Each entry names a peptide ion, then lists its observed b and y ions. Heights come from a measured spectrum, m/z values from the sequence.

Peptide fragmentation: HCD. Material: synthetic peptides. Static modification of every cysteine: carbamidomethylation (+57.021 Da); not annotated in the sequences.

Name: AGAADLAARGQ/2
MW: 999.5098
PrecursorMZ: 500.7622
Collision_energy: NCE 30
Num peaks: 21
129.066 22 b2
147.076 35 y1
200.103 52 b3
204.098 6 y2
271.140 19 b4
308.182 2 y6^2
360.199 9 y3
386.167 18 b5
401.214 2 y8^2
427.728 4 b10^2
431.236 45 y4
499.251 7 b6
502.273 100 y5
570.288 4 b7
615.357 47 y6
730.384 79 y7
797.426 3 b9
801.421 40 y8
854.448 3 b10
872.458 7 y9
929.480 4 y10

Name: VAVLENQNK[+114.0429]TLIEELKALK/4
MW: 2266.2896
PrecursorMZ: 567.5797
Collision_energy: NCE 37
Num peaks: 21
147.113 30 y1
171.113 100 b2
260.197 16 y2
270.181 16 b3
331.234 29 y3
415.753 7 y7^2
459.329 21 y4
472.295 9 y8^2
528.837 4 y9^2
572.413 25 y5
700.430 7 y11^2
701.456 29 y6
757.451 8 y12^2
821.480 4 y13^2
830.498 75 y7
878.502 7 y14^2
943.023 11 y15^2
943.582 52 y8
999.565 6 y16^2
1056.666 28 y9
1157.714 21 y10

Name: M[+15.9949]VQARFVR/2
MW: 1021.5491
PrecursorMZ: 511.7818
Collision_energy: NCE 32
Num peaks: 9
175.119 100 y1
247.111 17 b2
274.187 6 y2
375.170 6 b3
388.730 6 y6^2
421.256 17 y3
438.264 11 y7^2
776.453 6 y6
848.445 22 b7

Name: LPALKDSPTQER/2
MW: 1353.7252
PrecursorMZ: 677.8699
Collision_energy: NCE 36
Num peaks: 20
175.119 18 y1
211.144 31 b2
282.181 79 b3
304.162 3 y2
395.265 9 b4
432.220 3 y3
480.741 16 y8^2
523.360 3 b5
533.268 2 y4
537.283 13 y9^2
572.801 8 y10^2
621.328 61 y11^2
630.321 32 y5
638.387 3 b6
717.353 97 y6
832.380 100 y7
960.474 71 y8
1073.559 31 y9
1144.596 33 y10
1241.648 7 y11

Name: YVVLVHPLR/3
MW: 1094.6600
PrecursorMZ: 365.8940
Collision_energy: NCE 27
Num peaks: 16
175.119 13 y1
193.132 5 y3^2
261.661 59 y4^2
263.139 16 b2
288.203 4 y2
311.195 26 y5^2
362.207 3 b3
367.737 37 y6^2
385.256 100 y3
417.271 41 y7^2
466.806 7 y8^2
475.292 1 b4
522.315 73 y4
621.383 68 y5
734.467 37 y6
833.536 2 y7